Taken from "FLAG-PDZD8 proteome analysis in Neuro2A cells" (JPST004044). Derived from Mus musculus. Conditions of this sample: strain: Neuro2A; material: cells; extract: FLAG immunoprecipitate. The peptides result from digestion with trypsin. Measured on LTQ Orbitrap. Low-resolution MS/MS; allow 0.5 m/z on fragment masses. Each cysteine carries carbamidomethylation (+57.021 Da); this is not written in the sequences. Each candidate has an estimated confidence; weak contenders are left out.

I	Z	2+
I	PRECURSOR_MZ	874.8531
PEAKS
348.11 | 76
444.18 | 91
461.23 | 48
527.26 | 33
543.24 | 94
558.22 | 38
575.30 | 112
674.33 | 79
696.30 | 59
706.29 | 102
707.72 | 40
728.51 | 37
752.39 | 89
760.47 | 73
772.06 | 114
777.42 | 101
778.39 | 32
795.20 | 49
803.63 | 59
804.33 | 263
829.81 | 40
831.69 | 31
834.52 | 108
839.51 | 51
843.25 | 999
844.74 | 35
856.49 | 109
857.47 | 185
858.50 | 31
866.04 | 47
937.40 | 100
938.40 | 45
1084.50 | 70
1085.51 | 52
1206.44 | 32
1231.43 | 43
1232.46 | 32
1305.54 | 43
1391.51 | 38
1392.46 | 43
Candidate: AASQCM[Oxidation]FCAYVCHK (confident, 99%)
Theoretical neutral mass: 1747.6939 Da | Precursor mass error: -1.3 ppm | Bonds covered: 9 of 13 | Precursor neutral mass: 1747.692 Da
Ion assignments: y3 444.18, y4 543.24, y5 706.29, y6 777.42, y7 937.40, y8 1084.50, y9 1231.43, y10 1391.51, y10^2 696.30, y13^2 839.51, b10 1206.44, b11 1305.54, b7-NH3 795.20, prec-H2O^2 866.04, y6 13C 778.39, y7 13C 938.40, y8 13C 1085.51, y9 13C 1232.46